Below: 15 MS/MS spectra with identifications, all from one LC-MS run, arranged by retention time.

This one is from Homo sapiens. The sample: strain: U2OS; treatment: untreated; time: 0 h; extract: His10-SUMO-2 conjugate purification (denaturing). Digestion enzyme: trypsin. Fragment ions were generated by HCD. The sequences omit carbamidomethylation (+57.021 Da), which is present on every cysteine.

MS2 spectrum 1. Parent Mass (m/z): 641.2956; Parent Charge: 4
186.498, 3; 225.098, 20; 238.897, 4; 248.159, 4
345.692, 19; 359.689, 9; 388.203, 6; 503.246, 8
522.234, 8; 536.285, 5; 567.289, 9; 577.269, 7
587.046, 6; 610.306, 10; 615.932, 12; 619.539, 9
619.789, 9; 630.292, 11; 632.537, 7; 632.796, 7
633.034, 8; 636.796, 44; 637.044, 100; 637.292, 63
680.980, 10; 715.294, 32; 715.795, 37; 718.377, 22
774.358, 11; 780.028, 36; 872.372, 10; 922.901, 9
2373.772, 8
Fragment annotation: y2 +TK 248.16, y4 +NC 522.23, y11^2 715.29, y14^2 +GEK 872.37, y15^2 +T 922.90, y19^3 780.03, y20^4 +H 619.54, b2 +SH 225.10, b6 718.38, b6^2 359.69, b9^2 +TGE 503.25, b10^2 +K 567.29, b17^3 680.98, parent-18^4 636.80, parent-17^4 637.04, y20^4 isotope 619.79, parent-17^4 isotope 637.29, y11^2 isotope 715.80
Sequences that fit:
  SHVRTHTGEKPYRCSEDNCTK - 90%
Matched intensity: 78%; Protein: Zinc finger protein 143 (ZNF143, P52747)

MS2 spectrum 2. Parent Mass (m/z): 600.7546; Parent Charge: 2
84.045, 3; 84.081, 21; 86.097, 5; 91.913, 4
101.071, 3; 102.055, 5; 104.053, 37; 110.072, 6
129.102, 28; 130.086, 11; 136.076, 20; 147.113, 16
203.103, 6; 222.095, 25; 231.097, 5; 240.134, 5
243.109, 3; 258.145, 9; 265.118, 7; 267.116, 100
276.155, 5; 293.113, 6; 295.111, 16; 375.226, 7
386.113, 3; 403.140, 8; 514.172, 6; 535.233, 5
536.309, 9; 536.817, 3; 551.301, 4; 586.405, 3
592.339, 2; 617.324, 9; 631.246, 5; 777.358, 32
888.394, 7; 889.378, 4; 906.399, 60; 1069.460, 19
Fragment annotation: y1 +K 147.11, y2 +E 276.16, y3 +V 375.23, y5 +NQ 617.32, y6 +C 777.36, y7 +E 906.40, y8 +Y 1069.46, y8^2 535.23, b2 +MY 295.11, y1-18 129.10, y1-17 130.09, y2-18 258.15, y7-18 888.39, y7-17 889.38, a2 267.12, NQ internal 243.11, YE-28 internal 265.12, YE internal 293.11, CNQ internal 403.14, imm. E-18 84.05, imm. K-17 84.08, imm. Q 101.07, imm. E 102.06, imm. M 104.05, imm. Y 136.08
Sequences that fit:
  MYECNQVEK - 99%
Matched intensity: 83%; Protein: Zinc finger protein 160 (ZNF160, Q9HCG1)

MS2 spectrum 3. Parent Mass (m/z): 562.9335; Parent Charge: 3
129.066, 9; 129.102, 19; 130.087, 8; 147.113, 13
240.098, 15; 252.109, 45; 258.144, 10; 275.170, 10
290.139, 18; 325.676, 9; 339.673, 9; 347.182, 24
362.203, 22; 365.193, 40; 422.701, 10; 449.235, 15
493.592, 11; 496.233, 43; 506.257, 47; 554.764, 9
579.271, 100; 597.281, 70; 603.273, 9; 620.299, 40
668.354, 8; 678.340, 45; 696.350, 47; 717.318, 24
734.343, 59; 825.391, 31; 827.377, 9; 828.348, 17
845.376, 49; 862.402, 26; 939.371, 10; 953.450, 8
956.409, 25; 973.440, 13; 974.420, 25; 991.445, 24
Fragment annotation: y1 +K 147.11, y2 +Q 275.17, y3 +S 362.20, y4 +S 449.24, y5 +G 506.26, y6 +N 620.30, y7 +N 734.34, y8 +Q 862.40, y9 +E 991.45, b2 +HN 252.11, b3 +L 365.19, b4 +M 496.23, b5 +T 597.28, b6 +V 696.35, b7 +E 825.39, b8 +Q 953.45, y1-18 129.10, y1-17 130.09, y2-17 258.14, y6-17 603.27, y7-17 717.32, y8-17 845.38, y8-18^2 422.70, y9-18 973.44, y9-17 974.42, b3-18 347.18, b5-18 579.27, b5-18^2 290.14, b6-18 678.34, b6-18^2 339.67, a6 668.35
Sequences that fit:
  HNLMTVEQNNGSSQK - 99%
Matched intensity: 89%; Protein: Serine/threonine-protein kinase PRP4 homolog (PRP4K, Q13523)

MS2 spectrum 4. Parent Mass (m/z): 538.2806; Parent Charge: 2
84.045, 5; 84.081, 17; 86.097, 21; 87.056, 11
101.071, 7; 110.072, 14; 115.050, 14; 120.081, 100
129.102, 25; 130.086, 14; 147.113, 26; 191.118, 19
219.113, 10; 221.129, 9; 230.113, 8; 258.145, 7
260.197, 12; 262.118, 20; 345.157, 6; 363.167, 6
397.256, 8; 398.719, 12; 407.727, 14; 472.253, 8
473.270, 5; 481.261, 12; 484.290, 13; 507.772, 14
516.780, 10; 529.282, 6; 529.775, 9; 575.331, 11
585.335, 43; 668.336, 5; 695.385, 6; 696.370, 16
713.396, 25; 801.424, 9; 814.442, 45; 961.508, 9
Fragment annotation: y1 +K 147.11, y2 +L 260.20, y3 +H 397.26, y4 +S 484.29, y5 +T 585.34, y6 +Q 713.40, y7 +T 814.44, y7^2 407.73, y8 +F 961.51, y8^2 481.26, b1 +(+43.01)-A 115.05, b2 +F 262.12, b3 +T 363.17, y1-18 129.10, y1-17 130.09, y6-18 695.39, y6-17 696.37, y7-18^2 398.72, y8-18^2 472.25, b3-18 345.16, a1 87.06, parent-18^2 529.28, TQ internal 230.11, imm. Q-17 84.05, imm. K-17 84.08, imm. L/I 86.10, imm. Q 101.07, imm. H 110.07, imm. F 120.08
Sequences that fit:
  (+43.01)-AFTQTSHLK - 99%
Matched intensity: 83%

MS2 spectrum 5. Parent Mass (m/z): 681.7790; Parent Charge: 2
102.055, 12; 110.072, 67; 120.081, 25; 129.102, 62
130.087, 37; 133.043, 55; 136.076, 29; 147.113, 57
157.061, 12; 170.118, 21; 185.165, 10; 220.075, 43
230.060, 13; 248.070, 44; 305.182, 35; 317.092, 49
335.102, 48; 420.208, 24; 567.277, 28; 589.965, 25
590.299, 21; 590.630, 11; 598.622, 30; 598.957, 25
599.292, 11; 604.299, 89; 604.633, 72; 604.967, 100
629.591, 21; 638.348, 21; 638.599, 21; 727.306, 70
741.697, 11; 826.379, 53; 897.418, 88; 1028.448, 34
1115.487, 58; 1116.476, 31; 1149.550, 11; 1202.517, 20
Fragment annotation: y1 +K 147.11, y3 +GT 305.18, y4 +D 420.21, y5 +F 567.28, y6 +C 727.31, y7 +V 826.38, y8 +A 897.42, y9 +M 1028.45, y10 +S 1115.49, y11 +S 1202.52, b2 +CS 248.07, b3 +S 335.10, y1-18 129.10, y1-17 130.09, b2-18 230.06, b3-18 317.09, a1 133.04, a2 220.08, imm. F 120.08
Sequences that fit:
  CSSMAVCFDGTK - 99%
Matched intensity: 56%; Protein: Zinc finger protein Rlf (RLF, Q13129)

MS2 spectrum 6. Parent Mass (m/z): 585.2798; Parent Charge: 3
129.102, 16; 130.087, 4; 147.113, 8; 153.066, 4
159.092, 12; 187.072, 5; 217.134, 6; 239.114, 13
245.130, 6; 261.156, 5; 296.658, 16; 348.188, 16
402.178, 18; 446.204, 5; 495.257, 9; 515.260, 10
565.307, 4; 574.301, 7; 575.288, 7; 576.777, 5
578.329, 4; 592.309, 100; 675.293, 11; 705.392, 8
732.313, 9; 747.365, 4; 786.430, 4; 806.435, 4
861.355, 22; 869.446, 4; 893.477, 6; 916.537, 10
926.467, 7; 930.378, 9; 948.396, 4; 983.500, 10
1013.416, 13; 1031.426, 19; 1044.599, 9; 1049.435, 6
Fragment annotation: y1 +K 147.11, y2 +N 261.16, y3 +S 348.19, y4 +F 495.26, y5 +P 592.31, y5^2 296.66, y6 +I 705.39, y7 +T 806.44, y8 +S 893.48, b2 +TH 239.11, b3 +Y 402.18, b4 +I 515.26, b5 +C 675.29, b6 +G 732.31, b7 +E 861.36, b8 +S 948.40, b9 +T 1049.44, y1-18 129.10, y1-17 130.09, y5-18 574.30, y5-17 575.29, b8-18 930.38, b9-18 1031.43, GE internal 187.07, PF-28 internal 217.13, PF internal 245.13, PFSN internal 446.20
Sequences that fit:
  THYICGESTIPFSNK - 99%
Matched intensity: 79%; Protein: Zinc finger protein 776 (ZNF776, Q68DI1)

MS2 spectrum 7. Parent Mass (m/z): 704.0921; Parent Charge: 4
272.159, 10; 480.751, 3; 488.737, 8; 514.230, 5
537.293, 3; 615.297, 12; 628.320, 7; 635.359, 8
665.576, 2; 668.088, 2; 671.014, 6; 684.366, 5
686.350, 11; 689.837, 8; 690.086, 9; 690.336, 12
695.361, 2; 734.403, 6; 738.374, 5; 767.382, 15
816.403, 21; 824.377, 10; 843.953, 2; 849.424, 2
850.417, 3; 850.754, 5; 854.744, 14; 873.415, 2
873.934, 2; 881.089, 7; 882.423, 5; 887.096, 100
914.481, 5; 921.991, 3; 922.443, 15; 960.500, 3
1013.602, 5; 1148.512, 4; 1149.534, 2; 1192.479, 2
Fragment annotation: y11 960.50, y11^2 480.75, y12^2 +L 537.29, y14^2 +PV 635.36, y16^2 +PT 734.40, y20^3 671.01, y22^3 +SD 738.37, y23^3 +S 767.38, y24^3 +F 816.40, y25^3 +D 854.74, y26^3 +P 887.10, y26^4 665.58, y27^4 +P 689.84, b5 514.23, y27^4 isotope 690.09, y27^4 2nd isotope 690.34
Sequences that fit:
  GPPDFSSDEEREPTPVLGSGAAAAGRSR - 90%
Matched intensity: 62%; Protein: Lamina-associated polypeptide 2, isoform alpha (TMPO, P42166)

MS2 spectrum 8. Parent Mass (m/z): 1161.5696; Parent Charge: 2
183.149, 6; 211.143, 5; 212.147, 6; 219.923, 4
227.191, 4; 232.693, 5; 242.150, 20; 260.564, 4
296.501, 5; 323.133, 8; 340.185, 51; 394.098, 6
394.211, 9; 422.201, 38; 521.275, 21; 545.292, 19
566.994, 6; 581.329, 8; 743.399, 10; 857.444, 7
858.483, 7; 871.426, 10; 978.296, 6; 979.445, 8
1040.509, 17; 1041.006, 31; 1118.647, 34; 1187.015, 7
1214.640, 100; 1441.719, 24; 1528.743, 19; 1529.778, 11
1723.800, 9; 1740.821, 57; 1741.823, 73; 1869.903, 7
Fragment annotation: y5 545.29, y7 +PT 743.40, y8 +N 857.44, y14 1441.72, y15 +S 1528.74, y17 +PD 1740.82, y18 +E 1869.90, y20^2 +PL 1040.51, b2 +IQ 242.15, b5 +PLE 581.33, y17-17 1723.80, PLE internal 340.19, y20^2 isotope 1041.01, y17 isotope 1741.82
Sequences that fit:
  IQPLEPDSPTGLSENPTPATEK at M+1 - 85%
Matched intensity: 53%; Protein: Zinc finger and BTB domain-containing protein 21 (ZBTB21, Q9ULJ3)

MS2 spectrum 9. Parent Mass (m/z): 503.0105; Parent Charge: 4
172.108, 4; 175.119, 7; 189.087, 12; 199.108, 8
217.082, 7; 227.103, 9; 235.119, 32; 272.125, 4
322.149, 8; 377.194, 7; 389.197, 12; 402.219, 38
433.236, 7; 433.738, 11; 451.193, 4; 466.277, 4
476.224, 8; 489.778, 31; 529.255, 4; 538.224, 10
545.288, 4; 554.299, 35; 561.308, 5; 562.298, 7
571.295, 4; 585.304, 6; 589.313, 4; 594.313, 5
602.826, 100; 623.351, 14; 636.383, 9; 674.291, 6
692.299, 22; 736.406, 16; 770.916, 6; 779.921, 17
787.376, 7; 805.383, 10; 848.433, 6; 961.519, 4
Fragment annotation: y1 +R 175.12, y5 562.30, y7^2 +FR 433.24, y8^2 +I 489.78, y9^2 +E 554.30, y10^2 +P 602.83, y10^3 402.22, y13^2 +PGI 736.41, y14^2 +S 779.92, b2 +SE 217.08, b4 +PH 451.19, b5 +S 538.22, b7 +PG 692.30, b8 +I 805.38, y8-17 961.52, y10-17^2 594.31, y14-18^2 770.92, b7-18 674.29, b8-18 787.38, a2 189.09, EP-28 internal 199.11, EP internal 227.10, PH internal 235.12, PHS internal 322.15, PHSPG internal 476.22, PHSPGI internal 589.31
Sequences that fit:
  SEPHSPGIPEIFRTASQR - 99%
Matched intensity: 82%; Protein: Zinc finger protein 280C (ZNF280C, Q8ND82)

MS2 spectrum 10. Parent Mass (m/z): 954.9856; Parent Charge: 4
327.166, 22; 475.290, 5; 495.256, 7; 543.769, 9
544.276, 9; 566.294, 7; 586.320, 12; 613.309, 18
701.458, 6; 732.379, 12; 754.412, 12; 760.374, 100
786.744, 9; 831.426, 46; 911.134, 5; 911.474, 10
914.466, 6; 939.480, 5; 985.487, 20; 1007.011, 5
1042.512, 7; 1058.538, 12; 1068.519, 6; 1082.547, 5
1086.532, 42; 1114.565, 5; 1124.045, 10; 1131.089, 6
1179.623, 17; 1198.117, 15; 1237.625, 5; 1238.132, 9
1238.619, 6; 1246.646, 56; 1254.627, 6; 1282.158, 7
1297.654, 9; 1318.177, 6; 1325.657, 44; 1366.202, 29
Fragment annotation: y6 586.32, y8 +PA 754.41, y20^2 1007.01, y24^2 1198.12, y25^2 +P 1246.65, y25^3 831.43, y26^2 +A 1282.16, y28^2 +PA 1366.20, y28^3 911.13, b6 613.31, b7 +F 760.37, b9 +PQ 985.49, b10 +T 1086.53, b10^2 543.77, b12 +PA 1254.63, b13 +A 1325.66, y25-18^2 1237.63, y25-17^2 1238.13, b10-18 1068.52, a7 732.38, a10 1058.54, PQT internal 327.17, PQTPA internal 495.26, PQTPAA internal 566.29, b10^2 isotope 544.28, y28^3 isotope 911.47
Sequences that fit:
  (+43.01)-GRTPSAFPQTPAAPPATLGEGSADTEDRKLPAPGADVK - 90%
Matched intensity: 84%; Protein: Histone-lysine N-methyltransferase EHMT1 (EHMT1, Q9H9B1)

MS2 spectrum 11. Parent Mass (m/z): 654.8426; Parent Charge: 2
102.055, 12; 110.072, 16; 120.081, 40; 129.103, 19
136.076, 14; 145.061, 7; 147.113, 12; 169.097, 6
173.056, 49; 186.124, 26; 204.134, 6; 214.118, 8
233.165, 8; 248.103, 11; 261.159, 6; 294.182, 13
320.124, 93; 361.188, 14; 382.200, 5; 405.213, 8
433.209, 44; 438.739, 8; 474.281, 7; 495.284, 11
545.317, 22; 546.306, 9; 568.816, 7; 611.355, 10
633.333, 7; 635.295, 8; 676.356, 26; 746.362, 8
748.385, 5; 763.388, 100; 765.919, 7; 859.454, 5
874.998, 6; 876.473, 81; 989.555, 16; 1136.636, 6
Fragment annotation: y1 +K 147.11, y2 +G 204.13, y4 +NR 474.28, y5 +A 545.32, y6 +M 676.36, y7 +S 763.39, y7^2 382.20, y8 +L 876.47, y8^2 438.74, y9 +L 989.56, y9^2 495.28, y10 +F 1136.64, y10^2 568.82, b1 +(+43.01)-E 173.06, b2 +F 320.12, b3 +L 433.21, y1-18 129.10, y2-18 186.12, y8-17 859.45, a1 145.06, a3 405.21, FL-28 internal 233.17, FL internal 261.16, imm. E 102.06, imm. F 120.08
Sequences that fit:
  (+43.01)-EFLLSMANRGK - 99%
Matched intensity: 82%; Protein: Peptidyl-prolyl cis-trans isomerase G (PPIG, Q13427)

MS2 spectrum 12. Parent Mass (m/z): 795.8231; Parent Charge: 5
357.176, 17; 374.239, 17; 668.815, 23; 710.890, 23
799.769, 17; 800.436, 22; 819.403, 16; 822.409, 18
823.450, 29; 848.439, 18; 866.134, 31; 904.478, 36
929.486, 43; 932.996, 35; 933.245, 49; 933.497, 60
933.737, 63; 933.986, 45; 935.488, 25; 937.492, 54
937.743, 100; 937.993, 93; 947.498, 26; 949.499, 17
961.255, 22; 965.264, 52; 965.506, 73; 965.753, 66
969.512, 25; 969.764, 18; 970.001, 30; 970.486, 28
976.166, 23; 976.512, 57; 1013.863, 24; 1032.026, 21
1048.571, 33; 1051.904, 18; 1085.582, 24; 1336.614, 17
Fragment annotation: y3 +NLK 374.24, y12^2 710.89, y16^2 929.49, y21^3 799.77, y22^3 +A 823.45, y23^3 +Q 866.13, y24^3 +D 904.48, y26^3 +SQ 976.17, y27^3 +L 1013.86, b3 +VQE 357.18, b7 822.41, b8 +L 935.49, b9 +L 1048.57
Sequences that fit:
  VQEQVHTLLSQDQAQAARLPPQDFLDRLSSLDNLK at M+1 - 90%
Matched intensity: 24%; Protein: Cytoskeleton-associated protein 4 (CKAP4, Q07065)

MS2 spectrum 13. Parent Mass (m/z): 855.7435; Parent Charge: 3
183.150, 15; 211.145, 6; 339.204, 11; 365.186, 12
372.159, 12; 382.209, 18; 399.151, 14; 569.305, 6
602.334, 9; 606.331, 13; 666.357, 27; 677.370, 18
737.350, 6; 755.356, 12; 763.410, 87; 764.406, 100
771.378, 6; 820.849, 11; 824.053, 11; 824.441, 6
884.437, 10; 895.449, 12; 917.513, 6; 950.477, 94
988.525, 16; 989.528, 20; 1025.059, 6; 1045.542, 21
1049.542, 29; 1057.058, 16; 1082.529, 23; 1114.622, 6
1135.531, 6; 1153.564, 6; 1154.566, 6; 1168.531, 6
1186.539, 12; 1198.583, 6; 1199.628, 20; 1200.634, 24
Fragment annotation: y3 +MSK 365.19, y5 +LQ 606.33, y6 +A 677.37, y7 +S 764.41, y8 +W 950.48, y9 +V 1049.54, b7 755.36, b11 1186.54, b4-18 399.15, b7-18 737.35, b11-18 1168.53, PL-28 internal 183.15, PL internal 211.15, PLQ internal 339.20
Sequences that fit:
  EGETPLQCASLNSQVWSALQMSK at M+1 - 90%
Matched intensity: 47%; Protein: Histone-lysine N-methyltransferase EHMT1 (EHMT1, Q9H9B1)

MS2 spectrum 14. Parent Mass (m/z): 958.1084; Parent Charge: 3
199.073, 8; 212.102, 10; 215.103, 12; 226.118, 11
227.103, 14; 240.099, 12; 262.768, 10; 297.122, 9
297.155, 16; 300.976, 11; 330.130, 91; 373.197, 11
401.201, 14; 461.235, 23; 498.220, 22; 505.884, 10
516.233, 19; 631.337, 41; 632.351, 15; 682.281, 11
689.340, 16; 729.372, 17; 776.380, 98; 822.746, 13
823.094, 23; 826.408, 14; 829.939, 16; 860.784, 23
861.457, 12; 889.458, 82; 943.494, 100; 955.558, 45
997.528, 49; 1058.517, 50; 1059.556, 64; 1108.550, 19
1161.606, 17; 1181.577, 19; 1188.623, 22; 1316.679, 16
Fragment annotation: y4 461.24, y6 +EV 689.34, y7 +S 776.38, y8 +L 889.46, y10 +GL 1059.56, y11 +E 1188.62, y12 +Q 1316.68, b2 +DV 215.10, b3 +D 330.13, b5 +VS 516.23, b5-18 498.22, VDVS internal 401.20
Sequences that fit:
  DVDVSVYDFEEEQQEGLLSEVNAEK at M+1 - 90%
Matched intensity: 44%; Protein: Transcriptional repressor CTCF (CTCF, P49711)

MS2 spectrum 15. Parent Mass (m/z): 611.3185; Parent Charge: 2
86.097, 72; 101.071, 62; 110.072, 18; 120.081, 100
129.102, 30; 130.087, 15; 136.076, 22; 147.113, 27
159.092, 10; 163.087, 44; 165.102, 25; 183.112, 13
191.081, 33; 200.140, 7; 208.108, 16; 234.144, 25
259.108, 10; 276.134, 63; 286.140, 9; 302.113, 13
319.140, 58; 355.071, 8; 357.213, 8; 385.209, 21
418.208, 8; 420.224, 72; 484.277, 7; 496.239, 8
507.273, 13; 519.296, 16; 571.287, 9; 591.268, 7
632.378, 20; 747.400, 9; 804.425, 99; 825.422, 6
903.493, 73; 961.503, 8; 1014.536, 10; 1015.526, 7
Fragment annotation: y1 +K 147.11, y2 +S 234.14, y3 +W 420.22, y4 +V 519.30, y5 +L 632.38, y6 +D 747.40, y7 +G 804.43, y8 +V 903.49, b1 +(+43.01)-F 191.08, b2 +Q 319.14, b3 +V 418.21, y1-18 129.10, y1-17 130.09, y9-18^2 507.27, b2-17 302.11, a1 163.09, GDL internal 286.14, VGDL internal 385.21, imm. L/I 86.10, imm. Q 101.07, imm. F 120.08, imm. W 159.09
Sequences that fit:
  (+43.01)-FQVGDLVWSK - 99%
Matched intensity: 77%; Protein: Histone-lysine N-methyltransferase NSD3 (NSD3, Q9BZ95)